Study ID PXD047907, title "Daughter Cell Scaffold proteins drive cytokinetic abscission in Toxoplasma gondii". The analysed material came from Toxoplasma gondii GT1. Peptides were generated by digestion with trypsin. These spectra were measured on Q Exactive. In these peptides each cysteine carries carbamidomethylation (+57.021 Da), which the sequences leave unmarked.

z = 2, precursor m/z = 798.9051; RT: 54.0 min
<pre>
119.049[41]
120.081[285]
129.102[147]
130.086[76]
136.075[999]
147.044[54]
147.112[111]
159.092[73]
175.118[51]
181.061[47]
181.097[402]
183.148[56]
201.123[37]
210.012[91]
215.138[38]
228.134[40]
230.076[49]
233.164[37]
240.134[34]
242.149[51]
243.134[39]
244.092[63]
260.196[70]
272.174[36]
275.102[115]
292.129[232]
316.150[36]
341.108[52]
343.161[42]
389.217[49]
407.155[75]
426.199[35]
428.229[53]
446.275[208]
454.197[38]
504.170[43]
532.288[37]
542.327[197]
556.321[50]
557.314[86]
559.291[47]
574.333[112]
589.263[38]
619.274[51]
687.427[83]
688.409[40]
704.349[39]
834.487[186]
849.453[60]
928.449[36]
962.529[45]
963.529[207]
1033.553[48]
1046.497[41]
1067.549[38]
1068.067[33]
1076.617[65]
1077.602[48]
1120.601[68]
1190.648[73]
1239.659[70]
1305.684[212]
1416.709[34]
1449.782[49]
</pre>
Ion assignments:
- y1+, 147.112
- y2+, 260.196
- y3+, 446.275
- y4+, 574.333
- y6+, 834.487
- y7+, 963.529
- y8+, 1076.617
- y9+, 1190.648
- y10+, 1305.684
- b2+, 292.129
- b3+, 407.155
- y1-H2O+, 129.102
- y1-NH3+, 130.086
- y4-H2O+, 556.321
- y11-NH3+, 1416.709
- b2-NH3+, 275.102
- b4-NH3+, 504.170
- int LE-CO, 215.138
- int NL, 228.134
- int DN, 230.076
- int LQ, 242.149
- int LE, 243.134
- int QD, 244.092
- int DNL, 343.161
- int FLQ, 389.217
- int LQW, 428.229
- Imm-F, 120.081
- Imm-Y, 136.075
- Imm-W, 159.092
Peptide: YQDNLEFLQWLK, probability 0.99
Explained intensity: 63%; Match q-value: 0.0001; Protein match: Putative microtubule-associated protein RP/EB family (TGGT1_227650, A0A125YQN6)